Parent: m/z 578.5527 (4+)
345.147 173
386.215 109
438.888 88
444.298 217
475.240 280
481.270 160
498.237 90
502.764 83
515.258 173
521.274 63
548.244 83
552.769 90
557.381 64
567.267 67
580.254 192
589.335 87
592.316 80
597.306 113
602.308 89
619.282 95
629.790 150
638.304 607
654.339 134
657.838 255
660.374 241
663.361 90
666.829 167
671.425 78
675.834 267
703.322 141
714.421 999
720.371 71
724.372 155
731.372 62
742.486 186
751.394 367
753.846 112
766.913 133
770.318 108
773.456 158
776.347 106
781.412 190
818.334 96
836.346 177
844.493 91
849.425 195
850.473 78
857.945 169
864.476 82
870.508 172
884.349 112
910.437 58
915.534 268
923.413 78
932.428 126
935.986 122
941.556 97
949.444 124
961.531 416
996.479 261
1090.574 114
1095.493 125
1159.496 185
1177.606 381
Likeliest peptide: FVGHGVGPVFHSEPLIYHYR (confidence 99%)
Modifications: none
Backbone bonds with an ion: 13 of 19
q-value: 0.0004
Precursor neutral mass: 2310.182 Da
Stretches of unproven order: F1-G3, G5-V6, H18-R20
Annotation: 438.888 is y10+++, 475.240 is y3+, 481.270 is y7++, 502.764 is y17++++, 602.308 is b12-H2O++, 638.304 is y4+, 654.339 is b7+, 657.838 is y10++, 666.829 is b13-H2O++, 675.834 is b13++, 724.372 is b14++, 731.372 is y11++, 751.394 is b8+, 849.425 is y14-NH3++, 850.473 is b9+, 857.945 is y14++, 864.476 is y6+, 935.986 is y16++, 961.531 is y7+, 1090.574 is y8+, 1177.606 is y9+

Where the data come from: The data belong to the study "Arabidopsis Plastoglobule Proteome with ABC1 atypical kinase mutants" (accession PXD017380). Sample organism: Arabidopsis thaliana. Recorded for this sample: strain: Col-0; time: 2.5 weeks growth; medium: soil, 16 hour photoperiod. The enzyme used for digestion was trypsin. Spectra were acquired on Q Exactive.